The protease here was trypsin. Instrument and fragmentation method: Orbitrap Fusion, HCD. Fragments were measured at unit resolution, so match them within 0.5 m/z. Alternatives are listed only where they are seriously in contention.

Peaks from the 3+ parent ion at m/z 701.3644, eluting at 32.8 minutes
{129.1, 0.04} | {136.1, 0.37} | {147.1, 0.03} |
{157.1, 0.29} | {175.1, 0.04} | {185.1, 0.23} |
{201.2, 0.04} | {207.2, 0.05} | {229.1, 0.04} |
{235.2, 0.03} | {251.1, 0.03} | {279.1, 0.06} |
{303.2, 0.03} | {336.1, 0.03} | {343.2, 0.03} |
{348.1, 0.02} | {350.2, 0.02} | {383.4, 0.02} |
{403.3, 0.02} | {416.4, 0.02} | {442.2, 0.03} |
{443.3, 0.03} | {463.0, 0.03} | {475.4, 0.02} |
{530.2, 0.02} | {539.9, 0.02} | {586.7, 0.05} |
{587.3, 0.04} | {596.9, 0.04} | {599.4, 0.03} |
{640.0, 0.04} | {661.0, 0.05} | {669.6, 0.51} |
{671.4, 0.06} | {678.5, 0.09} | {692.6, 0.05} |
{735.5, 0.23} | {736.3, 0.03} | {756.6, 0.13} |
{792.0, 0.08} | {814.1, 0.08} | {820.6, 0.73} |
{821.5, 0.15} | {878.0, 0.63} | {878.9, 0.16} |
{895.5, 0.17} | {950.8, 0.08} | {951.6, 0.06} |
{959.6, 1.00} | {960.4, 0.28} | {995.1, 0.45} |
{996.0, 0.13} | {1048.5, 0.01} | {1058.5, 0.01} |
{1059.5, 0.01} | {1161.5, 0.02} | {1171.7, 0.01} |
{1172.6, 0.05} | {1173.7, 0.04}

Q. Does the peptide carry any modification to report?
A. No.

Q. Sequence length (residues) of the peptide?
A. Peptide length = 17 residues.

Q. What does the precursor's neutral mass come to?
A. 2101.071 Da, which is the difference m/z − 1.00728 multiplied by 3.

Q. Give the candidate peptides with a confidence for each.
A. LAYDGLNYNTYRNQIRK
Est. probability: 0.99

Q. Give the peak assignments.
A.
y1-H2O 129.1
imm. Y 136.1
y1 147.1
a2 157.1
b2 185.1
y2 303.2
y9^2 596.9
y10-H2O^2 669.6
y10^2 678.5
y11^2 735.5
y12^2 792.0
y13^2 820.6
y14^2 878.0
y15^2 959.6
y16^2 995.1